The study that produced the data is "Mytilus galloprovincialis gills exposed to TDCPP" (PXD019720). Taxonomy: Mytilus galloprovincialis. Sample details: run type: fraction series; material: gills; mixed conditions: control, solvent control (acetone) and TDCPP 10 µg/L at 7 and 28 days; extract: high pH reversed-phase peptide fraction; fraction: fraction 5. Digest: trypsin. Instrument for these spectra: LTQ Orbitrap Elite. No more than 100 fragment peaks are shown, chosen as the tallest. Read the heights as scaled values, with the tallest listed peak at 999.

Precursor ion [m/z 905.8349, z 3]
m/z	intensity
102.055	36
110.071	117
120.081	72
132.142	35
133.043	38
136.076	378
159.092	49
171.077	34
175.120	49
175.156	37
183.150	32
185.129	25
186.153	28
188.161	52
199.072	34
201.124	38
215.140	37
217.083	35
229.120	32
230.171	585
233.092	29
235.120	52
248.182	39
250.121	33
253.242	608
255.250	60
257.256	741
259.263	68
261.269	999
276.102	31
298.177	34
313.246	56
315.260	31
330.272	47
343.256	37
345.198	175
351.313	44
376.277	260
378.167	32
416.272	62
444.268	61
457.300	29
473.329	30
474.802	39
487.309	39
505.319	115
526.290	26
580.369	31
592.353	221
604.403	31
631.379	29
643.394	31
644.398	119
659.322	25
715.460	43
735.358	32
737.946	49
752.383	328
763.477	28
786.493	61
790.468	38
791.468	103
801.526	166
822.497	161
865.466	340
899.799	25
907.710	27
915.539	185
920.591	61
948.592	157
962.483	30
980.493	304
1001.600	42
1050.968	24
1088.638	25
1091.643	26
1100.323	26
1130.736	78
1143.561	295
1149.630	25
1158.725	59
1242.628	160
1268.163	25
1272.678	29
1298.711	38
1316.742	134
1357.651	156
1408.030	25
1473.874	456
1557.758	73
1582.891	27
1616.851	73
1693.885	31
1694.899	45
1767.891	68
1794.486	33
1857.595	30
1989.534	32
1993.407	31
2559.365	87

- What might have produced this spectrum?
  (+229.16)-DVK(+229.16)FPISLDVYDLC(+57.02)SEK(+229.16) (confidence 0.99)

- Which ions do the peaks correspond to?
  {"102.055": "Imm-E", "120.081": "Imm-F", "133.043": "Imm-C(cam)", "136.076": "Imm-Y", "230.171": "tag ion", "298.177": "int(PIS)", "345.198": "b1", "376.277": "y1", "378.167": "int(DVY)", "416.272": "a2", "444.268": "b2", "474.802": "b4++", "487.309": "y2-H2O", "505.319": "y2", "526.290": "int(PISLD)", "592.353": "y3", "604.403": "int(VK(+229.16)F)", "735.358": "y4-NH3", "752.383": "y4", "801.526": "b3", "865.466": "y5", "948.592": "b4", "962.483": "y6-H2O", "980.493": "y6", "1130.736": "a6", "1143.561": "y7", "1158.725": "b6", "1242.628": "y8", "1357.651": "y9", "1473.874": "b9", "1557.758": "y11", "1767.891": "y13"}

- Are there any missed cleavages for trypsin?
  Cleavage did not occur after K3; the total is 1.